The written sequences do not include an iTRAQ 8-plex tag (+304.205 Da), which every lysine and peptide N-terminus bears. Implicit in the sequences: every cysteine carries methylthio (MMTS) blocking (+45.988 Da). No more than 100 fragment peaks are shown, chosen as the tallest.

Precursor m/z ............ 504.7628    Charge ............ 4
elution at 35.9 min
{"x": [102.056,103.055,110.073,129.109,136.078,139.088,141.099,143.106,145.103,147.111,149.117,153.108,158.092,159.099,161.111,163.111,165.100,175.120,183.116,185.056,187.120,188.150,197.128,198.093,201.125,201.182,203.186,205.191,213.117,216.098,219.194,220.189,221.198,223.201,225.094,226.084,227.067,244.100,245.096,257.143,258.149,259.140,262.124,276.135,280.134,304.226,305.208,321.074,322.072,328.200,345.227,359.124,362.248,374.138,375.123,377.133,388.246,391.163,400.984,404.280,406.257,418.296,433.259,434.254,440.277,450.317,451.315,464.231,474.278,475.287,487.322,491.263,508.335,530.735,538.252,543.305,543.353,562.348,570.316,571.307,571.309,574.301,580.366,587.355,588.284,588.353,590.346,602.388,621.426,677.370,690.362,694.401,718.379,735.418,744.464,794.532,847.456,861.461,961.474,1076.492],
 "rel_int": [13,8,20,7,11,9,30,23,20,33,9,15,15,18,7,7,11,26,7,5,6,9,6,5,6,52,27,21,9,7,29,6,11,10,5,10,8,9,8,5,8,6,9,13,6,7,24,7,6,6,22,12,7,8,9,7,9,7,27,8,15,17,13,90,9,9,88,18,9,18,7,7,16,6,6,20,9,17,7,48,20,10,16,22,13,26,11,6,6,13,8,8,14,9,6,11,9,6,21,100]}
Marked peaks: Imm-E (102.056) | Imm-H (110.073) | internal-FQD (391.163) | a1 (406.257) | b1 (434.254) | y1 (451.315) | y2-H2O (562.348) | b2 (571.309) | y2 (580.366) | b7++ (588.284) | y3-NH3 (677.370) | y3 (694.401) | b3 (718.379) | b5 (961.474) | b6 (1076.492)
ID: EHFQDDVFNEK [firm]
Modifications: only the fixed ones
Molecular formula: C76[13C]14H134N22[15N]2O28
Theoretical neutral mass: 2015.0210 Da
Share of listed intensity explained: 30%
Bonds covered: 9 of 10
Neutral mass: 2015.022 Da
Order taken from the database: Q4-D5

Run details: The sample originates from Homo sapiens. The study examines how the proteome of the human lung adenocarcinoma cell line Calu-3 changes on SARS-CoV-2 infection. Infection was done with and without calpeptin, a cysteine protease inhibitor that acts on the viral protease Mpro and on host cathepsin L and calpain. Each sample was fractionated, apparently by cation exchange, and the fractions were analysed by LC-MS/MS. Cell lysate proteins digested and fractionated (apparently cation exchange, CEX fractions); 85 min LC gradient on a TripleTOF 5600. Experimental condition: strain: Calu-3; material: cells. Digestion enzyme: trypsin. Acquired on TripleTOF 5600.